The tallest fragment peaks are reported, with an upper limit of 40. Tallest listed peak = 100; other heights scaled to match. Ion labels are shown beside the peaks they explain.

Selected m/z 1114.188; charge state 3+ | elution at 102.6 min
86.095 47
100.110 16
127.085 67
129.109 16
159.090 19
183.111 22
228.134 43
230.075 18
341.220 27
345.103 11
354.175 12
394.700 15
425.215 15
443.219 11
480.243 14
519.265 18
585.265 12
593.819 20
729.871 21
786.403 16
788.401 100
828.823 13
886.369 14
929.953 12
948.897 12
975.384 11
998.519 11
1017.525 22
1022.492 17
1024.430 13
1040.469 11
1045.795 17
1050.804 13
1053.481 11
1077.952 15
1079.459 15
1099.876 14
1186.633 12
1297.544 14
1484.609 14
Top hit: unidentified
Neutral mass: 3339.542 Da

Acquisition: organism=Haloferax mediterranei ATCC 33500. Conditions of this sample: strain: R-4 (ATCC 33500); material: membrane fraction (detergent micelles); genotype: wild type; treatment: anaerobic with 50 mM nitrate (denitrifying); time: 6 days anaerobic incubation; medium: 20% salt water with 0.5% yeast extract; extract: Triton X-100 solubilised membrane proteins; method: reversed-phase peptide LC, positive ESI QTOF, Auto MS/MS. Proteins were subjected to digestion with trypsin. Acquired with CID fragmentation.